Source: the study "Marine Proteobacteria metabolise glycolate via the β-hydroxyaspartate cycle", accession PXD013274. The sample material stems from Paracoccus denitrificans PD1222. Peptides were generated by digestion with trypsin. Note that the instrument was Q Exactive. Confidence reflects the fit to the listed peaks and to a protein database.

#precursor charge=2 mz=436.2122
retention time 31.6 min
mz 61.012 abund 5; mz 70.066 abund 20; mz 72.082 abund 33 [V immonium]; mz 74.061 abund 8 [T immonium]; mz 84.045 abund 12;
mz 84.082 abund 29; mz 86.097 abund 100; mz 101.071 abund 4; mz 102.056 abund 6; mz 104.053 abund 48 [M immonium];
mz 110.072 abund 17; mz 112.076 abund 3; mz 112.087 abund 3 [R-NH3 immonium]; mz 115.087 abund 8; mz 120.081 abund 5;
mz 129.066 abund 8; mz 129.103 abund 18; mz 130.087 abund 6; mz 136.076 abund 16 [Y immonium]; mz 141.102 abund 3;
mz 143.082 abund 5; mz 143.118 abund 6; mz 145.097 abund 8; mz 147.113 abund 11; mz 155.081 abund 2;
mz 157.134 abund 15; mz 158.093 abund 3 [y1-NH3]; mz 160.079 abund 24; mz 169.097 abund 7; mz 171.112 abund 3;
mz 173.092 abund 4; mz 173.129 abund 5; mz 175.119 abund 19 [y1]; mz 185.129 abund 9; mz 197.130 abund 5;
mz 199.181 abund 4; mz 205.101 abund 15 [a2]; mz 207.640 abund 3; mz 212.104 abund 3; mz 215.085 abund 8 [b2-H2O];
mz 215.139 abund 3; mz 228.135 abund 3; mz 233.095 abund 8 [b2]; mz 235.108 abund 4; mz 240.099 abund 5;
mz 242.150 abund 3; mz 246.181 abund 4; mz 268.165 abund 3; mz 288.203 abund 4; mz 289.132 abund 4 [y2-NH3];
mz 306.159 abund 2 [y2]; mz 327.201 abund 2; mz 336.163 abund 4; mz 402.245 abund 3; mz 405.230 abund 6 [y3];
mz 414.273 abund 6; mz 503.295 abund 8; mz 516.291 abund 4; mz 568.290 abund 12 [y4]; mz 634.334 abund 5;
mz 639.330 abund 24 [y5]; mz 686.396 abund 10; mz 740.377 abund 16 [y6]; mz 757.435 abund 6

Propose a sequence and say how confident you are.
MTAYVMR
Certainty: confident

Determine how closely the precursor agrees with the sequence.
theoretical_mz=436.2119; error=+0.8 ppm.